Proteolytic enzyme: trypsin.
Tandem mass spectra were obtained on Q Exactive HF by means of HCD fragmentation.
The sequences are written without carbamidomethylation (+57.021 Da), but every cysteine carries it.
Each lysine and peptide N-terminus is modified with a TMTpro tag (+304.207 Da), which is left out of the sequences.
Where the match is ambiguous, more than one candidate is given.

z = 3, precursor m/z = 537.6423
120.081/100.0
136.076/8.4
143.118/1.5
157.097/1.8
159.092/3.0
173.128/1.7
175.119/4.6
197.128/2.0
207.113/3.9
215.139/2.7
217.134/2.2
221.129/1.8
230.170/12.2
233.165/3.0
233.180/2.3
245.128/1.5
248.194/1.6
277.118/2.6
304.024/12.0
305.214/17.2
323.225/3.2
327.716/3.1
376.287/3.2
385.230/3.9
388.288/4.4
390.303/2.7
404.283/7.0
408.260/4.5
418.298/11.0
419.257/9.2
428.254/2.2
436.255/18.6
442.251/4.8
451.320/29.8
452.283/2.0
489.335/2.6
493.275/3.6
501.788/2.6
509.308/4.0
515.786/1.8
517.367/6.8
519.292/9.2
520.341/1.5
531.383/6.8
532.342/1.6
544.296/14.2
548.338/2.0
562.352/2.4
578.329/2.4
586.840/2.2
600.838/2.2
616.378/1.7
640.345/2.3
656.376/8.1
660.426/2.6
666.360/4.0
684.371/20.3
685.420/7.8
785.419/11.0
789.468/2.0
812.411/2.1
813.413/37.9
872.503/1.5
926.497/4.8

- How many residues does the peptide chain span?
  8 amino acid residues.

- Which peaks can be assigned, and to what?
  451.320 -> y1 +K; 685.420 -> y3 +FS; 436.255 -> b1 +M; 684.371 -> b3 +TF; 813.413 -> b4 +E; 926.497 -> b5 +L; 520.341 -> y2-H2O; 519.292 -> b2-H2O; 666.360 -> b3-H2O; 408.260 -> a1; 509.308 -> a2; 656.376 -> a3; 785.419 -> a4; 277.118 -> internal FE; 120.081 -> imm. F; 305.214 -> whole tag

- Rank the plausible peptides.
  1. MTFELFSK 95%

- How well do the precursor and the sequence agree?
  Calculated m/z 537.6418 implies an error of +1.0 ppm.